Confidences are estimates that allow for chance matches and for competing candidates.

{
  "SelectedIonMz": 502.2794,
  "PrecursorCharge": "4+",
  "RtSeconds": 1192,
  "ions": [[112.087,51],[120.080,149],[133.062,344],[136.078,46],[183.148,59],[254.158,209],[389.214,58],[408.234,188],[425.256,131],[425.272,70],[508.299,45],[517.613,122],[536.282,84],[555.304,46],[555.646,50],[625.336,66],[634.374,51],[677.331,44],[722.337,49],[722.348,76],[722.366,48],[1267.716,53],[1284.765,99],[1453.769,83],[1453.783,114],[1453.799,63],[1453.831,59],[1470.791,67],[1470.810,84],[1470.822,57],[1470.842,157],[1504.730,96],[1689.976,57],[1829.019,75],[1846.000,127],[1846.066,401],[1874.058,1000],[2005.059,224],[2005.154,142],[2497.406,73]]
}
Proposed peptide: RPPGQGEFRALNARLPLN 0.90
Elemental formula: C88H144N30O24
Monoisotopic mass: 2005.0970 Da
Error: -4.2 ppm
Intensity explained: 62%
Backbone bonds with an ion: 7 of 17
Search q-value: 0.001
Protein: Interleukin-2 receptor subunit beta (IL2RB, P14784)
Organism: Homo sapiens
Annotated peaks: 1874.058 is b17; 1846.066 is a17; 133.062 is y1; 254.158 is b2; 408.234 is b4; 120.080 is imm F; 517.613 is b14+++; 1284.765 is y11; 536.282 is b5; 625.336 is b17+++; 1453.799 is y13-NH3; 1470.822 is y13; 1267.716 is y11-NH3; 112.087 is imm R-NH3; 634.374 is y11-NH3++; 555.646 is b15+++ isotope; 722.366 is b7; 555.304 is b15+++; 508.299 is a5

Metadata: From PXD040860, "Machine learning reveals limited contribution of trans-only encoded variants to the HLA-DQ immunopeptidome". Derived from Homo sapiens. Experimental condition: run type: fraction series; strain: IHW09100; material: HLA-homozygous B lymphoblastoid cells; medium: RPMI with 15% fetal bovine serum and sodium pyruvate; extract: HLA-DQ-bound peptides (SPVL3 antibody affinity eluate); fraction: RP-HPLC fraction 22. The peptides were measured without protease digestion. MS/MS acquired on TripleTOF 5600.